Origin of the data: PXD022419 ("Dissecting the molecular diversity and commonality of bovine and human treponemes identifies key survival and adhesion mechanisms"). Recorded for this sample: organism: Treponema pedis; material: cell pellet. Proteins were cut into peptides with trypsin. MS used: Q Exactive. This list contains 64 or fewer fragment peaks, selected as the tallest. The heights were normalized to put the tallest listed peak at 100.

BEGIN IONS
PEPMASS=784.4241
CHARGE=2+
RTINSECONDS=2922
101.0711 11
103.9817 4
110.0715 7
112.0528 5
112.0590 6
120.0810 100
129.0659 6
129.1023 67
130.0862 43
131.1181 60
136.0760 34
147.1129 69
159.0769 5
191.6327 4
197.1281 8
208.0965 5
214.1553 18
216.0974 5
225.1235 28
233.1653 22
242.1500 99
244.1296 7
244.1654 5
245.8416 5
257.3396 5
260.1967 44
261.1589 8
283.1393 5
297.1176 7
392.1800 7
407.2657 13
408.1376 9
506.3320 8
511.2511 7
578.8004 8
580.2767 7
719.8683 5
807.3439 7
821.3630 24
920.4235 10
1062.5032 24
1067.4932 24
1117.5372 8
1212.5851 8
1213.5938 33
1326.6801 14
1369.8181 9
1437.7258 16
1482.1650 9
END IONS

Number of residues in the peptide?
The peptide has 13 residues.

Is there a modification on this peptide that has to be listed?
Negative.

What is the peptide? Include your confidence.
IQLGDKDYEVFIK
Est. probability: 99%
Next best: n/a

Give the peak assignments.
101.0711,Imm-Q
120.0810,Imm-F
129.1023,y1-18
130.0862,y1-17
136.0760,Imm-Y
147.1129,y1
214.1553,a2
225.1235,b2-17
233.1653,internal-FI-28
242.1500,b2
244.1296,internal-DK
260.1967,y2
261.1589,internal-FI
392.1800,internal-YEV
407.2657,y3
408.1376,internal-DYE
506.3320,y4
578.8004,y9^2+
1062.5032,b9
1213.5938,y10
1326.6801,y11
1437.7258,y12-17

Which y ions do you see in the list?
y1, y2, y3, y4, y9, y10 and y11.

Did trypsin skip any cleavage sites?
Cleavage did not occur after K6; the total is 1.

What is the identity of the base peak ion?
m/z 120.0810 is assigned as Imm-F, that is, the immonium ion of phenylalanine.